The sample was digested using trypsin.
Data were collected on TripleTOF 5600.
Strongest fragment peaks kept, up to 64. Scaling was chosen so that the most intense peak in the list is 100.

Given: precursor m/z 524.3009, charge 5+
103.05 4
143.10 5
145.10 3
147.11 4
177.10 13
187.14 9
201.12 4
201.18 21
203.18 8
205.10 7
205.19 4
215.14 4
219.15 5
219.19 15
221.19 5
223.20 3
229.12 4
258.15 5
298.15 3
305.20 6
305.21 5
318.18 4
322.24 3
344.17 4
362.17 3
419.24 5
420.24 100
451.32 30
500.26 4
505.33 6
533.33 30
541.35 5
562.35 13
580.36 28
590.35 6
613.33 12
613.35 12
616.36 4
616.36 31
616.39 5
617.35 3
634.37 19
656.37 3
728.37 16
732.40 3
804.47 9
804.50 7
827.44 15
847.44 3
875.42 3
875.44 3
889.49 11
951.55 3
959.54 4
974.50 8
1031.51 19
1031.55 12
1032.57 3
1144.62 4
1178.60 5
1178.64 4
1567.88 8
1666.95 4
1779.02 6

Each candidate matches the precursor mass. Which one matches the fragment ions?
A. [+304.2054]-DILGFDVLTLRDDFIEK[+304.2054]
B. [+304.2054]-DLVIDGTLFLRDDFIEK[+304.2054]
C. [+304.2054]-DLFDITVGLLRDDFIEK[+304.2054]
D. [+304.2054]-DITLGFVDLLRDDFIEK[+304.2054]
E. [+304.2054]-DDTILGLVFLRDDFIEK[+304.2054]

(D)

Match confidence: 99%
Ion assignments: int. DL-CO at 201.12, int. GF at 205.10, int. DL at 229.12, int. LGF at 318.18, int. FVD at 362.17, b1 at 420.24, y1 at 451.32, a2 at 505.33, b2 at 533.33, y2-H2O at 562.35, y2 at 580.36, b3-H2O at 616.36, b3 at 634.37, b5 at 804.47, b13 2+ at 889.49, b6 at 951.55, y10 at 1567.88, y11 at 1666.95